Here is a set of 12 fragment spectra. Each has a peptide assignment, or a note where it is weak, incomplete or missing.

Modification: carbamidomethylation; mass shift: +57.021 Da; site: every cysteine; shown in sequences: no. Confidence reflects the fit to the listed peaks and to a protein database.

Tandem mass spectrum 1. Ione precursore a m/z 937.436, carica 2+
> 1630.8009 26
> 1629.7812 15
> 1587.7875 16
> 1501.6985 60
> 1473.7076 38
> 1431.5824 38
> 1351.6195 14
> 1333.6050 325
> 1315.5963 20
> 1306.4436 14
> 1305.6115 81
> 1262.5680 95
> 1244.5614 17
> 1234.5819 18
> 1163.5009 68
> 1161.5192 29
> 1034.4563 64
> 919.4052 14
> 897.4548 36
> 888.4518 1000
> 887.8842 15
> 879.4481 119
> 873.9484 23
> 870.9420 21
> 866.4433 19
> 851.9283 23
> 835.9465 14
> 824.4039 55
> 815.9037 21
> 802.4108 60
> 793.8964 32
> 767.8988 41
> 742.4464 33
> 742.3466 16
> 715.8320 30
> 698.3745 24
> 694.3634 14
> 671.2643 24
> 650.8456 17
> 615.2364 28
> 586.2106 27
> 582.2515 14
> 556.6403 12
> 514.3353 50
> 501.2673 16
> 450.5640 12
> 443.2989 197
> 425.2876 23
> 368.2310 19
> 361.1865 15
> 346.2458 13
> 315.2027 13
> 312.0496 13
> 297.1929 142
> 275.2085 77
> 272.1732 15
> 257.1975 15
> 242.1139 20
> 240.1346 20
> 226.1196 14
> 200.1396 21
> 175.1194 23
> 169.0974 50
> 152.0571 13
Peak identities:
* 275.2085 = y2
* 346.2458 = y3
* 443.2989 = y4
* 514.3353 = y5
* 742.4464 = y7
* 650.8456 = y12++
* 694.3634 = y13++
* 767.8988 = y14++
* 1431.5824 = b13
* 257.1975 = y2-H2O
* 425.2876 = y4-H2O
* 802.4108 = y15-H3PO4++
* 242.1139 = b3-H3PO4
* 1034.4563 = b10-H3PO4
* 1163.5009 = b11-H3PO4
* 582.2515 = b11-H3PO4++
* 1262.5680 = b12-H3PO4
* 1333.6050 = b13-H3PO4
* 715.8320 = b14-H3PO4++
* 1501.6985 = b15-H3PO4
* 1629.7812 = b16-H3PO4
* 888.4518 = precursor-H3PO4++
* 169.0974 = AP internal
* 200.1396 = AK internal
* 240.1346 = APA internal
* 297.1929 = PAK internal
* 368.2310 = APAK internal
* 1630.8009 = b16-H3PO4 isotope
Best match: TAS[Phospho]FSESRADEVAPAKK (strong)
Elemental formula: C76H125N22O31P; Monoisotopic mass: 1872.8619 Da; Share of listed intensity explained: 74%

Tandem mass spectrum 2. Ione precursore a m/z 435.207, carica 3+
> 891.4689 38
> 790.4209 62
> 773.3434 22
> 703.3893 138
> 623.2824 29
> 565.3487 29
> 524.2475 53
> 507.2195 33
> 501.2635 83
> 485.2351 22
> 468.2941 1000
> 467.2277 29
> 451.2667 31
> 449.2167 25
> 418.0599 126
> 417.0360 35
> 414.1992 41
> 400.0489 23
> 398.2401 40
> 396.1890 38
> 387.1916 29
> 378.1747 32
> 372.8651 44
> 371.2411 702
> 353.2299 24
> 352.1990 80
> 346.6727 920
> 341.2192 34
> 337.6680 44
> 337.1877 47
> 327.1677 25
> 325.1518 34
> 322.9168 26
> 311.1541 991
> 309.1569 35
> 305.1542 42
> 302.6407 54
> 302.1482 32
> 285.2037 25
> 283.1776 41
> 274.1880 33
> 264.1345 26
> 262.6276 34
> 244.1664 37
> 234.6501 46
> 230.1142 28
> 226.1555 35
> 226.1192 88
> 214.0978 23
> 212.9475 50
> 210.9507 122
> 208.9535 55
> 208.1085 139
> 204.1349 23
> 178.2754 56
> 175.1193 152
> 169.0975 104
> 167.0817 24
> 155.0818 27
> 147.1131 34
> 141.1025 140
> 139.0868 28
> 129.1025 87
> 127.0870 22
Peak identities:
* 175.1193 = y1
* 274.1880 = y2
* 371.2411 = y3
* 468.2941 = y4
* 234.6501 = y4++
* 565.3487 = y5
* 283.1776 = y5++
* 169.0975 = b2
* 485.2351 = b5
* 353.2299 = y3-H2O
* 451.2667 = y4-NH3
* 467.2277 = b5-H2O
* 141.1025 = a2
* 309.1569 = PQT-H2O internal
* 327.1677 = PQT internal
* 414.1992 = PQTS internal
Best match: APQTSS[Phospho]SPPPVR (weak); else APQTSSS[Phospho]PPPVR (weak); else APQTS[Phospho]SSPPPVR (very weak)
Localization is not certain.

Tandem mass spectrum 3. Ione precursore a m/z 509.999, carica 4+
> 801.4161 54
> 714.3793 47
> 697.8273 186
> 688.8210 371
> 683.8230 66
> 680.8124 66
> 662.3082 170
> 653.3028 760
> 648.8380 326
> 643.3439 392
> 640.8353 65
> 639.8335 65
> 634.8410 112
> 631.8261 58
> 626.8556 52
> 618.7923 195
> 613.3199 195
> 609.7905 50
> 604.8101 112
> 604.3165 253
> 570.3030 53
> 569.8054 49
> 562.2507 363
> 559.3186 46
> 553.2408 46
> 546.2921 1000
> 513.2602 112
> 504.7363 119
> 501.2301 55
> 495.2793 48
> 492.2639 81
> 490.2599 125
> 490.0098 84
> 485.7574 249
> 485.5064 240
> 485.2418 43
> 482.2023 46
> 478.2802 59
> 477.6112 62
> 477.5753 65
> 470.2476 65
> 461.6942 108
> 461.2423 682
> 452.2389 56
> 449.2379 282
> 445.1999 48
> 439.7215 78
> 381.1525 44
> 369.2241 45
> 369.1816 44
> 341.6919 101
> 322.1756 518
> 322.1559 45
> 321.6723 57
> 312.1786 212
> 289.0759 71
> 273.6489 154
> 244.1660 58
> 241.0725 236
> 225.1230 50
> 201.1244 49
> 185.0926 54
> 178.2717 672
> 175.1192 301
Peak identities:
* 175.1192 = y1
* 312.1786 = y2
* 449.2379 = y3
* 225.1230 = y3++
* 546.2921 = y4
* 273.6489 = y4++
* 643.3439 = y5
* 322.1756 = y5++
* 714.3793 = y6
* 801.4161 = y7
* 504.7363 = b9++
* 562.2507 = b10++
* 618.7923 = b11++
* 662.3082 = b12++
* 697.8273 = b13++
* 341.6919 = b7-H3PO4++
* 513.2602 = b10-H3PO4++
* 553.2408 = b10-H2O++
* 569.8054 = b11-H3PO4++
* 609.7905 = b11-H2O++
* 653.3028 = b12-H2O++
* 648.8380 = b13-H3PO4++
* 688.8210 = b13-H2O++
* 485.5064 = precursor-H3PO4++++
* 201.1244 = LS internal
* 485.7574 = precursor-H3PO4++++ isotope
* 570.3030 = b11-H3PO4++ isotope
Best match: AGATRRS[Phospho]LDDLSAPPHHR (moderate); else AGAT[Phospho]RRSLDDLSAPPHHR (very weak)
Localization is not certain.

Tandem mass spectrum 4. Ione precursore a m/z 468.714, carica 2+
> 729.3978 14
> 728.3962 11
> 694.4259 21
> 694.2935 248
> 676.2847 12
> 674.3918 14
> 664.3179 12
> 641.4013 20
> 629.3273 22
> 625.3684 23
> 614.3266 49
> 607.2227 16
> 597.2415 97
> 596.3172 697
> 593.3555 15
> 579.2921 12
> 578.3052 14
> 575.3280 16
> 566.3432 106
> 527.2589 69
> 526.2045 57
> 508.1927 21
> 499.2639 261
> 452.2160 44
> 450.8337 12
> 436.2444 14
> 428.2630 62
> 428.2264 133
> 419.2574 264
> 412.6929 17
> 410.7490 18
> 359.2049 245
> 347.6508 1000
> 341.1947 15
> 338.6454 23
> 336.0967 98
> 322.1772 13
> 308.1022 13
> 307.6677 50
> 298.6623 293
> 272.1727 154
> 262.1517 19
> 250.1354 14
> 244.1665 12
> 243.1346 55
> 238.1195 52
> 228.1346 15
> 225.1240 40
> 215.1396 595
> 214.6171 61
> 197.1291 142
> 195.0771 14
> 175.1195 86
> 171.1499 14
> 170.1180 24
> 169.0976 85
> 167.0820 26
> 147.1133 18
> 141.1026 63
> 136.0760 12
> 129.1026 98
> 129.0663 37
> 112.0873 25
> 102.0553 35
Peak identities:
* 175.1195 = y1
* 262.1517 = y2
* 359.2049 = y3
* 526.2045 = y4
* 597.2415 = y5
* 694.2935 = y6
* 347.6508 = y6++
* 243.1346 = b2
* 341.1947 = y3-H2O
* 428.2264 = y4-H3PO4
* 508.1927 = y4-H2O
* 214.6171 = y4-H3PO4++
* 499.2639 = y5-H3PO4
* 250.1354 = y5-H3PO4++
* 596.3172 = y6-H3PO4
* 676.2847 = y6-H2O
* 298.6623 = y6-H3PO4++
* 338.6454 = y6-H2O++
* 225.1240 = b2-H2O
* 322.1772 = b3-H2O
* 102.0553 = a1
* 215.1396 = a2
* 141.1026 = PA-CO internal
* 169.0976 = PA internal
* 336.0967 = PAS[Phospho] internal
* 112.0873 = immonium R-NH3
Best match: EIPAS[Phospho]PSR (very strong)
Elemental formula: C36H62N11O16P; Monoisotopic mass: 935.4114 Da; Share of listed intensity explained: 74%

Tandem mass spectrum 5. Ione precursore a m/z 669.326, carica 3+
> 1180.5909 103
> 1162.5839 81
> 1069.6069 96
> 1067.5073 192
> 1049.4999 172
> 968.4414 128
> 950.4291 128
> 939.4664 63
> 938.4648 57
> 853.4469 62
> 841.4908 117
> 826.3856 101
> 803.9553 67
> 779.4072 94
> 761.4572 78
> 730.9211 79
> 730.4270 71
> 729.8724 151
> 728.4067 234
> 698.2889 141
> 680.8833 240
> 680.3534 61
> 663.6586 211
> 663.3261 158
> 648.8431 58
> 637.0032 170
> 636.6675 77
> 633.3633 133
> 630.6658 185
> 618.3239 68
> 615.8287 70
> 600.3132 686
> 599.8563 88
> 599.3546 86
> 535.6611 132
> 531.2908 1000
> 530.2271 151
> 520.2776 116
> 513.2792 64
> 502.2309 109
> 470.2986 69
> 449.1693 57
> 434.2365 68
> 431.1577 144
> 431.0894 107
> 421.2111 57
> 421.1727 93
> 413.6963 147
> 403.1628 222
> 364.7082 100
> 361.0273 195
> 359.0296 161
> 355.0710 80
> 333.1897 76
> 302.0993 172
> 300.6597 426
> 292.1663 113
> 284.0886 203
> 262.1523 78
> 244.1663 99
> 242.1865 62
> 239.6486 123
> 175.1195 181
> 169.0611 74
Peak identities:
* 175.1195 = y1
* 262.1523 = y2
* 333.1897 = y3
* 434.2365 = y4
* 531.2908 = y5
* 698.2889 = y6
* 826.3856 = y7
* 413.6963 = y7++
* 939.4664 = y8
* 729.8724 = y12++
* 779.4072 = y13++
* 302.0993 = b3
* 449.1693 = b4
* 968.4414 = b8
* 1067.5073 = b9
* 1180.5909 = b10
* 513.2792 = y5-H2O
* 600.3132 = y6-H3PO4
* 300.6597 = y6-H3PO4++
* 728.4067 = y7-H3PO4
* 364.7082 = y7-H3PO4++
* 841.4908 = y8-H3PO4
* 1069.6069 = y10-H3PO4
* 599.3546 = y11-H3PO4++
* 680.8833 = y12-H3PO4++
* 803.9553 = y14-H3PO4++
* 169.0611 = b2-H2O
* 284.0886 = b3-H2O
* 431.1577 = b4-H2O
* 530.2271 = b5-H2O
* 950.4291 = b8-H2O
* 1049.4999 = b9-H2O
* 1162.5839 = b10-H2O
* 421.1727 = a4
* 636.6675 = precursor-H3PO4+++
* 663.3261 = precursor-H2O+++
* 663.6586 = precursor-NH3+++
* 242.1865 = IK internal
* 292.1663 = YK internal
* 421.2111 = YKE internal
* 470.2986 = KEVI internal
* 520.2776 = VYKE internal
* 599.8563 = y11-H3PO4++ isotope
* 637.0032 = precursor-H3PO4+++ isotope
Best match: EGDFVYKEVIKS[Phospho]PTASR (very strong)
Elemental formula: C86H137N22O31P; Monoisotopic mass: 2004.9558 Da; Share of listed intensity explained: 77%

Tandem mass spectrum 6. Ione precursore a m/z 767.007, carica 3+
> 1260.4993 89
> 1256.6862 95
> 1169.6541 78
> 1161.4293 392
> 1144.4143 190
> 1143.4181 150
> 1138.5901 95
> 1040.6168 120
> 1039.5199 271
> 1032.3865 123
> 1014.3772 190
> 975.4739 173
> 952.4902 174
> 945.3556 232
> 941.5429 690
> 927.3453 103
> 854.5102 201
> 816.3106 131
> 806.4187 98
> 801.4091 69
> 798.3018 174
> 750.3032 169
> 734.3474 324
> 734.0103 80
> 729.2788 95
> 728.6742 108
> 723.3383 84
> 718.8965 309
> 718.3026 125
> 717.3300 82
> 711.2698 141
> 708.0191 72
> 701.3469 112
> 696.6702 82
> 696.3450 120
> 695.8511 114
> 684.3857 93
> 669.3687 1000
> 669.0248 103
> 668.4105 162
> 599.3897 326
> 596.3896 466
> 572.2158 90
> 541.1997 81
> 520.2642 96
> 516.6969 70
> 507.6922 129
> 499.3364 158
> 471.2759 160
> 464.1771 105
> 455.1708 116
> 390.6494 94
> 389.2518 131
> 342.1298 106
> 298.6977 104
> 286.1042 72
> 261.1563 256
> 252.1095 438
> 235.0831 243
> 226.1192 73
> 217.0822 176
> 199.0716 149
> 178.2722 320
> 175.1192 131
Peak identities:
* 261.1563 = y2
* 389.2518 = y3
* 599.3897 = y5
* 952.4902 = y8
* 1039.5199 = y9
* 520.2642 = y9++
* 1138.5901 = y10
* 252.1095 = b2
* 541.1997 = b5
* 729.2788 = b7
* 816.3106 = b8
* 945.3556 = b9
* 1032.3865 = b10
* 516.6969 = b10++
* 1161.4293 = b11
* 1260.4993 = b12
* 668.4105 = y6-H3PO4
* 854.5102 = y8-H3PO4
* 941.5429 = y9-H3PO4
* 471.2759 = y9-H3PO4++
* 1040.6168 = y10-H3PO4
* 1169.6541 = y11-H3PO4
* 1256.6862 = y12-H3PO4
* 975.4739 = y19-H3PO4++
* 235.0831 = b2-NH3
* 711.2698 = b7-H2O
* 798.3018 = b8-H2O
* 927.3453 = b9-H2O
* 464.1771 = b9-H2O++
* 1014.3772 = b10-H2O
* 507.6922 = b10-H2O++
* 1143.4181 = b11-H2O
* 1144.4143 = b11-NH3
* 572.2158 = b11-H2O++
* 734.3474 = precursor-H3PO4+++
* 199.0716 = SE-H2O internal
* 217.0822 = SE internal
Best match: NHSDSSTSESEVSSVS[Phospho]PLKNK (strong)
Elemental formula: C89H148N27O42P; Monoisotopic mass: 2298.0013 Da; Share of listed intensity explained: 61%

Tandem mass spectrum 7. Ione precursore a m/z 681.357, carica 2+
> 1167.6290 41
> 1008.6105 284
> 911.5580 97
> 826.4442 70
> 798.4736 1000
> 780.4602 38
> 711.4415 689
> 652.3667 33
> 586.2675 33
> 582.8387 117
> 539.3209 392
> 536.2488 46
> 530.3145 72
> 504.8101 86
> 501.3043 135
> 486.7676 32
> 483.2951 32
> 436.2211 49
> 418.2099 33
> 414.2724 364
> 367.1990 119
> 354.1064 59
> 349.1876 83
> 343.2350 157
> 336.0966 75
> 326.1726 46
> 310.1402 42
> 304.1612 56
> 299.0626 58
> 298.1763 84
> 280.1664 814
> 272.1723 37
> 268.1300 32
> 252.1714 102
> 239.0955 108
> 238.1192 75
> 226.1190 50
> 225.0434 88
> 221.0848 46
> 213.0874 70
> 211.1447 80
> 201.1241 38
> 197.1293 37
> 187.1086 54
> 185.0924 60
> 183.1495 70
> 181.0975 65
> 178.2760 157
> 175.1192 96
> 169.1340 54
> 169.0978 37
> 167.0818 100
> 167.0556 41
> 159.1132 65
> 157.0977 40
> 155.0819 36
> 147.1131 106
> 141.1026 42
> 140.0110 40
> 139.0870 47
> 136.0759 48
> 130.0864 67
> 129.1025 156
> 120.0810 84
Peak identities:
* 147.1131 = y1
* 414.2724 = y4
* 501.3043 = y5
* 711.4415 = y7
* 798.4736 = y8
* 911.5580 = y9
* 1008.6105 = y10
* 504.8101 = y10++
* 187.1086 = b2
* 354.1064 = b3
* 129.1025 = y1-H2O
* 130.0864 = y1-NH3
* 483.2951 = y5-H2O
* 780.4602 = y8-H2O
* 539.3209 = y11-H3PO4++
* 582.8387 = y12-H3PO4++
* 169.0978 = b2-H2O
* 336.0966 = b3-H2O
* 159.1132 = a2
* 155.0819 = PG internal
* 157.0977 = SP-CO internal
* 167.0818 = SP-H2O internal
* 183.1495 = PL-CO internal
* 185.0924 = SP internal
* 201.1241 = LS internal
* 211.1447 = PL internal
* 280.1664 = PLS-H2O internal
* 298.1763 = PLS internal
Best match: VSS[Phospho]PLSPLSPGIK (very strong)
Elemental formula: C58H101N14O21P; Monoisotopic mass: 1360.7003 Da; Share of listed intensity explained: 69%

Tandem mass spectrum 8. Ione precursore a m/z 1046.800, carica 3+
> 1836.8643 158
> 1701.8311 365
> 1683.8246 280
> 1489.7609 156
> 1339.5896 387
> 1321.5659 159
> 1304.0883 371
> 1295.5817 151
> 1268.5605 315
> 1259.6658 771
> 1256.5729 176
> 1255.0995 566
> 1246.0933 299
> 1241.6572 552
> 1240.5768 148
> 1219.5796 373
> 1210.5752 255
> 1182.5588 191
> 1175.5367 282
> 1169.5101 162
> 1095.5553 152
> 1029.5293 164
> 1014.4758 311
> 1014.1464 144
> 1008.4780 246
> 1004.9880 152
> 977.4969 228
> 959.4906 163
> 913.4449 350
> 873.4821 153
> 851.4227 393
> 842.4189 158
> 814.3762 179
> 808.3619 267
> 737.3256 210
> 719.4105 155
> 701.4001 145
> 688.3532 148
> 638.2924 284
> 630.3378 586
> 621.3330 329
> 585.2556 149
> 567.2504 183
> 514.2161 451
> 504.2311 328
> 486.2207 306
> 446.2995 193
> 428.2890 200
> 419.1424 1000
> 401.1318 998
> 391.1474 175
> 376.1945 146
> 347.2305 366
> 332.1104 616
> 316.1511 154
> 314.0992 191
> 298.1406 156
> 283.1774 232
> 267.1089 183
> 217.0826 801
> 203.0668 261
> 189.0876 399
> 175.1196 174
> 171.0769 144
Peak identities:
* 347.2305 = y3
* 446.2995 = y4
* 719.4105 = y6
* 977.4969 = y8
* 1259.6658 = y11
* 630.3378 = y11++
* 1489.7609 = y13
* 1701.8311 = y15
* 851.4227 = y15++
* 1268.5605 = y23++
* 1304.0883 = y24++
* 217.0826 = b2
* 332.1104 = b3
* 419.1424 = b4
* 1169.5101 = b12
* 585.2556 = b12++
* 428.2890 = y4-H2O
* 701.4001 = y6-H2O
* 959.4906 = y8-H2O
* 1241.6572 = y11-H2O
* 621.3330 = y11-H2O++
* 1683.8246 = y15-H2O
* 842.4189 = y15-H2O++
* 1004.9880 = y18-H3PO4++
* 1219.5796 = y23-H3PO4++
* 1255.0995 = y24-H3PO4++
* 1295.5817 = y24-NH3++
* 314.0992 = b3-H2O
* 401.1318 = b4-H2O
* 514.2161 = b5-H2O
* 1339.5896 = b14-H3PO4
* 189.0876 = a2
* 391.1474 = a4
* 1014.1464 = precursor-H3PO4+++
* 203.0668 = DS internal
* 267.1089 = EH internal
* 283.1774 = PGK internal
* 298.1406 = DSI-H2O internal
* 316.1511 = DSI internal
* 1014.4758 = precursor-H3PO4+++ isotope
Best match: SEDSIAGSGVEHST[Phospho]PDTEPGKEESWVSIK (moderate); else SEDSIAGSGVEHS[Phospho]TPDTEPGKEESWVSIK (very weak)
Localization is not certain.

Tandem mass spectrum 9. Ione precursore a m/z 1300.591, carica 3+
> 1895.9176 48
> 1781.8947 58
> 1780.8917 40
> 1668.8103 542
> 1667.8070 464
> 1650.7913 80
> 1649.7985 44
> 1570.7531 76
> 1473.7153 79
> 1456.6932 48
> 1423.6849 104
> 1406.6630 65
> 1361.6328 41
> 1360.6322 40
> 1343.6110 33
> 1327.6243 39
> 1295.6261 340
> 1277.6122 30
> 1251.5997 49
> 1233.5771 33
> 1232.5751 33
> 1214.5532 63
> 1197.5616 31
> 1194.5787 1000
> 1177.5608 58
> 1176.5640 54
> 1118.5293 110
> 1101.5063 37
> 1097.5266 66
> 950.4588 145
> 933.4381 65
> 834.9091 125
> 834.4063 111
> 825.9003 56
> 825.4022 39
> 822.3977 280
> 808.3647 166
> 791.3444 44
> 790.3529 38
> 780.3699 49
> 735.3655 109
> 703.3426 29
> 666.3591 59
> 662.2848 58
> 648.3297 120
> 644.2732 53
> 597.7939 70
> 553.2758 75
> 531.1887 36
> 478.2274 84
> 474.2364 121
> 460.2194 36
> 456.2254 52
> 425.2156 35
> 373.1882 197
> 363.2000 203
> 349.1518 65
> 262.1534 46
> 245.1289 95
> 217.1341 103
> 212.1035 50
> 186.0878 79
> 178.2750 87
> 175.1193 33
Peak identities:
* 175.1193 = y1
* 262.1534 = y2
* 363.2000 = y3
* 478.2274 = y4
* 648.3297 = y6
* 735.3655 = y7
* 822.3977 = y8
* 950.4588 = y9
* 1097.5266 = y10
* 1194.5787 = y11
* 597.7939 = y11++
* 1295.6261 = y12
* 1423.6849 = y13
* 1570.7531 = y14
* 1667.8070 = y15
* 834.4063 = y15++
* 1780.8917 = y16
* 1895.9176 = y17
* 186.0878 = b2
* 349.1518 = b3
* 460.2194 = y4-H2O
* 933.4381 = y9-NH3
* 1176.5640 = y11-H2O
* 1177.5608 = y11-NH3
* 1277.6122 = y12-H2O
* 1406.6630 = y13-NH3
* 703.3426 = y13-H2O++
* 1649.7985 = y15-H2O
* 1650.7913 = y15-NH3
* 825.4022 = y15-H2O++
* 825.9003 = y15-NH3++
* 808.3647 = b8-H3PO4
* 1118.5293 = b11-H3PO4
* 1232.5751 = b12-H3PO4
* 1360.6322 = b13-H3PO4
* 1473.7153 = b14-H3PO4
* 212.1035 = PN internal
* 217.1341 = PF-CO internal
* 245.1289 = PF internal
* 373.1882 = PFQ internal
* 425.2156 = PNVN internal
* 456.2254 = NVNQ internal
* 474.2364 = PFQT internal
* 553.2758 = PNVNQ internal
* 666.3591 = PNVNQI internal
* 834.9091 = y15++ isotope
* 1233.5771 = b12-H3PO4 isotope
* 1361.6328 = b13-H3PO4 isotope
* 1668.8103 = y15 isotope
* 1781.8947 = y16 isotope
Best match: GQYYGGS[Phospho]LPNVNQIGSGTMDLPFQTPFQSSGLDTSR (very strong)
Elemental formula: C166H252N45O60PS; Monoisotopic mass: 3898.7509 Da; Share of listed intensity explained: 90%

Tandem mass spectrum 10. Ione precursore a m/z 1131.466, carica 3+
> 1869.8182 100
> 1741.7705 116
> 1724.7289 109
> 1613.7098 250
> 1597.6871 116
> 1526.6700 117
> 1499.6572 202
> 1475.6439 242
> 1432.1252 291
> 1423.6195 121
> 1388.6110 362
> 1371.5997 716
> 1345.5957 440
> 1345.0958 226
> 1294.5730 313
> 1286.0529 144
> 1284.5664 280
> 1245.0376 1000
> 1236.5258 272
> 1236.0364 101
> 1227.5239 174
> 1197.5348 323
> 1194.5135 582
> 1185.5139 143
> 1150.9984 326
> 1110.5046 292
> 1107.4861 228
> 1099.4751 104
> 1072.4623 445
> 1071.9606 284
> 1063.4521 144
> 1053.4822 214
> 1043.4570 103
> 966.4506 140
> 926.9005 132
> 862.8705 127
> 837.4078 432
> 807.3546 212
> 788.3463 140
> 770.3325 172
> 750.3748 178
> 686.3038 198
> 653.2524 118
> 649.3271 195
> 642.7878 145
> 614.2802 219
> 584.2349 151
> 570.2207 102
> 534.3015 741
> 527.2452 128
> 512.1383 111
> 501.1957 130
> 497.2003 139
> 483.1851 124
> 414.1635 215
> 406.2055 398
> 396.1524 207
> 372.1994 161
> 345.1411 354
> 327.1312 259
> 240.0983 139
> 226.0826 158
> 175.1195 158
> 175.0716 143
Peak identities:
* 175.1195 = y1
* 406.2055 = y4
* 534.3015 = y5
* 649.3271 = y6
* 750.3748 = y7
* 837.4078 = y8
* 966.4506 = y9
* 1053.4822 = y10
* 527.2452 = y10++
* 1110.5046 = y11
* 1197.5348 = y12
* 1284.5664 = y13
* 642.7878 = y13++
* 1371.5997 = y14
* 686.3038 = y14++
* 1499.6572 = y15
* 1613.7098 = y16
* 807.3546 = y16++
* 1741.7705 = y17
* 1869.8182 = y18
* 1043.4570 = y20++
* 1071.9606 = y21++
* 1107.4861 = y22++
* 1150.9984 = y23++
* 1194.5135 = y24++
* 1245.0376 = y25++
* 1294.5730 = y26++
* 1345.0958 = y27++
* 1388.6110 = y28++
* 1432.1252 = y29++
* 1475.6439 = y30++
* 175.0716 = b2
* 1724.7289 = y17-NH3
* 862.8705 = y17-NH3++
* 926.9005 = y18-NH3++
* 1063.4521 = y21-NH3++
* 1185.5139 = y24-H2O++
* 1236.0364 = y25-H2O++
* 1236.5258 = y25-NH3++
* 1286.0529 = y26-NH3++
* 1423.6195 = y29-NH3++
* 345.1411 = b4-H3PO4
* 512.1383 = b5-H2O
* 1072.4623 = y21++ isotope
* 1345.5957 = y27++ isotope
Best match: SSS[Phospho]TSSSTVTSSAGSEQQNQSSSGSESTDKGSSR (moderate); else SS[Phospho]STSSSTVTSSAGSEQQNQSSSGSESTDKGSSR (very weak); else SSST[Phospho]SSSTVTSSAGSEQQNQSSSGSESTDKGSSR (very weak)
Localization is not certain.

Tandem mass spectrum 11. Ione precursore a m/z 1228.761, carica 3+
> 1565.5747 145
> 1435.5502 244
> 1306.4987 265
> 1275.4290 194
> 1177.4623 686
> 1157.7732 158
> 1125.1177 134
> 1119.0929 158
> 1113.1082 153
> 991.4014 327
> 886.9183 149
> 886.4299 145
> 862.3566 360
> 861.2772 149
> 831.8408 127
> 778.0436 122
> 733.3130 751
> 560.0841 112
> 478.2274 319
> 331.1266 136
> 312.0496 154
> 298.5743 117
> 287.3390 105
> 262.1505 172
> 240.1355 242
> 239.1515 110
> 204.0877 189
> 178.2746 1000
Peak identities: no assignments
Best match: unknown

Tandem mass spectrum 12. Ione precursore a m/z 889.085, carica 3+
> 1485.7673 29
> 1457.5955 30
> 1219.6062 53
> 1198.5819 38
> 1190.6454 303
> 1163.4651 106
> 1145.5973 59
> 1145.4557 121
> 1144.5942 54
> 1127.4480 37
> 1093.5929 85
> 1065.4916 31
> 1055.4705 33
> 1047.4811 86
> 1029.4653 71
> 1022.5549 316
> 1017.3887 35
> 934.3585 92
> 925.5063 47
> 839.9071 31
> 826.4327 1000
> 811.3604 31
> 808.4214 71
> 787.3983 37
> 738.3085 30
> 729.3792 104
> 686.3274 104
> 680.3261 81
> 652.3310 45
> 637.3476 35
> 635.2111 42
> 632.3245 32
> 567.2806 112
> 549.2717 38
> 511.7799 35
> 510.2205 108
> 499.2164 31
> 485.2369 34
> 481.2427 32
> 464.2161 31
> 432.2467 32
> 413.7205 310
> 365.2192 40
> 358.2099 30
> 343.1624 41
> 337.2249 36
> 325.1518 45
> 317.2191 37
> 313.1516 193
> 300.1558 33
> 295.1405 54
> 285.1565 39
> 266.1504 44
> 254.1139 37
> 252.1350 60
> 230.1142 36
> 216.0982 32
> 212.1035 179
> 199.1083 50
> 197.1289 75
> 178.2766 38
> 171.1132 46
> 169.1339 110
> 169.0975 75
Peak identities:
* 317.2191 = y3
* 432.2467 = y4
* 632.3245 = y6
* 729.3792 = y7
* 826.4327 = y8
* 413.7205 = y8++
* 925.5063 = y9
* 1022.5549 = y10
* 511.7799 = y10++
* 1093.5929 = y11
* 1190.6454 = y12
* 199.1083 = b2
* 300.1558 = b3
* 934.3585 = b9
* 1163.4651 = b11
* 808.4214 = y8-H2O
* 637.3476 = y13-H2O++
* 1485.7673 = y15-NH3
* 567.2806 = b6-H3PO4
* 1017.3887 = b10-H2O
* 1065.4916 = b11-H3PO4
* 1145.4557 = b11-H2O
* 1457.5955 = b14-H2O
* 171.1132 = a2
* 169.0975 = PA internal
* 169.1339 = PV-CO internal
* 197.1289 = PV internal
* 212.1035 = PN internal
* 216.0982 = NT internal
* 230.1142 = TQ internal
* 266.1504 = PAP internal
* 295.1405 = PNT-H2O internal
* 313.1516 = PNT internal
* 365.2192 = PAPV internal
* 481.2427 = PNTPA internal
* 499.2164 = PGDTQ internal
* 510.2205 = PPAED internal
* 635.2111 = PST[Phospho]PGD internal
Best match: TPTPST[Phospho]PGDTQPNTPAPVPPAEDGIK (weak); else TPTPS[Phospho]TPGDTQPNTPAPVPPAEDGIK (weak); else TPT[Phospho]PSTPGDTQPNTPAPVPPAEDGIK (very weak)
Localization is not certain.

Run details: The study covers Saccharomyces cerevisiae and Homo sapiens. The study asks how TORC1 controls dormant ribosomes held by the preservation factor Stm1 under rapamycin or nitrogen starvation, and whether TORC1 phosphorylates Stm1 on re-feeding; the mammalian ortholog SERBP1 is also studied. Source instrument: Orbitrap Fusion Lumos.